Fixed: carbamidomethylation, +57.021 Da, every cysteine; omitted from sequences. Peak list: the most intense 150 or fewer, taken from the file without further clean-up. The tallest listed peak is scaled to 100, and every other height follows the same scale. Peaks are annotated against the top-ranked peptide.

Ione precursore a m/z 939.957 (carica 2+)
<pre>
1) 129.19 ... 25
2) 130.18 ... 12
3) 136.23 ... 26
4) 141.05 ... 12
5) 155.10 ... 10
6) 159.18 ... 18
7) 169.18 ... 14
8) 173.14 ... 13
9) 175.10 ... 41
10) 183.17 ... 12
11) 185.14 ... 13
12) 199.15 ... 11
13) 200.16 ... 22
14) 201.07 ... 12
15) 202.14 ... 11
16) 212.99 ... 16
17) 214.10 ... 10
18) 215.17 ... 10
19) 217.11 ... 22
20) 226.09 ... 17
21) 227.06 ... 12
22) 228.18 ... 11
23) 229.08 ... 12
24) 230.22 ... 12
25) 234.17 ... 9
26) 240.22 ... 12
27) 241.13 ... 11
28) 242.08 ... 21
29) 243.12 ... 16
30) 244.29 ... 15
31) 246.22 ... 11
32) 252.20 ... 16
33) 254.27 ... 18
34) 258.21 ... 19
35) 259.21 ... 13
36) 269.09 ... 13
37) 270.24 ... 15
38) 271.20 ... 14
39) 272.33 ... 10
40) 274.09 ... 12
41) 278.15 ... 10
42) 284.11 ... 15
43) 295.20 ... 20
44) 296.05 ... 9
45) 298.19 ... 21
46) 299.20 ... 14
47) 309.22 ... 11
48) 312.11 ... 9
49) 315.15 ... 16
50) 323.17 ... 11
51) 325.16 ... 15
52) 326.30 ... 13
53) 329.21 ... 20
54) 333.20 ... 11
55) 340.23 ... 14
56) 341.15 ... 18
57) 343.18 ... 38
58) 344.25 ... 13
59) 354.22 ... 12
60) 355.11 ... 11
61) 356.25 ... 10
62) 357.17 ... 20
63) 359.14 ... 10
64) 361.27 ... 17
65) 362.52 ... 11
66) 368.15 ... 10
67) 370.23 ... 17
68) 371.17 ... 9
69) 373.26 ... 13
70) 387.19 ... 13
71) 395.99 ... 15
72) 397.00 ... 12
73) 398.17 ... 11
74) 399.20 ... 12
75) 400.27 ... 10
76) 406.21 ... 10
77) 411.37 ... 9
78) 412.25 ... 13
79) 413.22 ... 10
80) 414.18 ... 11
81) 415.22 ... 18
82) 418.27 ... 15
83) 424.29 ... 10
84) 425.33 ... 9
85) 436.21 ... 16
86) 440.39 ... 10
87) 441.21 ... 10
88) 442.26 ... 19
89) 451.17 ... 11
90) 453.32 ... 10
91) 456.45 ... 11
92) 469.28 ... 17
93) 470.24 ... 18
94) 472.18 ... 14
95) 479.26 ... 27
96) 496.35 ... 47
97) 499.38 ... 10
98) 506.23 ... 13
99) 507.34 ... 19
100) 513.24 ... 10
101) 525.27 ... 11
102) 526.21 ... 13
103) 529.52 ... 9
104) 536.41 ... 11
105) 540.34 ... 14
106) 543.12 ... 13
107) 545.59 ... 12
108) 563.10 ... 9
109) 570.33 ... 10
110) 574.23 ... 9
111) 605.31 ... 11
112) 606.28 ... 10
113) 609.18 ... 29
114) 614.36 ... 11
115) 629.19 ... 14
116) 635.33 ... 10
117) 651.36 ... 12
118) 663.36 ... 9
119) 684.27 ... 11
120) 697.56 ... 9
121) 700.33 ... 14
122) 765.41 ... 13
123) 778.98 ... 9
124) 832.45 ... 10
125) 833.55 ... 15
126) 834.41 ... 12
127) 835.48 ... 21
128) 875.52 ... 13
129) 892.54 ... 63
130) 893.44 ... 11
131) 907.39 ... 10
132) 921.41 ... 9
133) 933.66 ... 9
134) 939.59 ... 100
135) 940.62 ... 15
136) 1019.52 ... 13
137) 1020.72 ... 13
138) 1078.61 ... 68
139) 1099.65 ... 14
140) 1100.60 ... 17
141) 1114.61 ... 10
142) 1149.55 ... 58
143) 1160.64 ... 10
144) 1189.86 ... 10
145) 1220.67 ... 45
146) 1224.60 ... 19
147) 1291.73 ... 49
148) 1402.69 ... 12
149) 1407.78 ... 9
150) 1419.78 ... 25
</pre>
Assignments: y1 at 175.10, y3 at 399.20, y4 at 496.35, y7 at 835.48, y8 at 892.54, y9 at 1078.61, y10 at 1149.55, y11 at 1220.67, y12 at 1291.73, y13 at 1419.78, b2 at 217.11, b3 at 274.09, b4 at 361.27, y2-NH3 at 295.20, y4-NH3 at 479.26, y8-NH3 at 875.52, y13-NH3 at 1402.69, b2-H2O at 199.15, b4-H2O at 343.18, b5-H2O at 442.26, b6-H2O at 570.33, a3 at 246.22, a4 at 333.20, Imm-W at 159.18, y8 M+1 at 893.44
Shortlist:
#1 TDGSVQAAAWGPELPSHR 99%
Modifications: none
Molecular formula: C81H123N25O27
Calculated mass: 1877.9020 Da
Bond coverage: 13 of 17
Protein: Holliday junction recognition protein (HJURP, Q8NCD3)
Species: Homo sapiens
Order not fixed by the main ion series: T1-D2, P12-L14, S16-H17

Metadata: The sample analysed here came from Homo sapiens. Proteomic profiling of nine commonly used hepatocellular carcinoma cell lines, with each cell line's digest fractionated by high-pH reversed-phase chromatography into six fractions and analysed by data-dependent LC-MS/MS. The aim is a proteome overview of the cell lines and a spectral library for DIA quantification. The runs here are the six fractions of one replicate of the HCCLM3 cell line. The sample: run type: fraction series; strain: HCCLM3; material: cultured cells; health: hepatocellular carcinoma; medium: DMEM with 10% fetal bovine serum; extract: whole-cell lysate tryptic peptides, high-pH reversed-phase fractionated; fraction: 3. Protease used: trypsin. Acquisition: HCD on Q Exactive HF. Expect fragment mass errors of up to 0.5 m/z.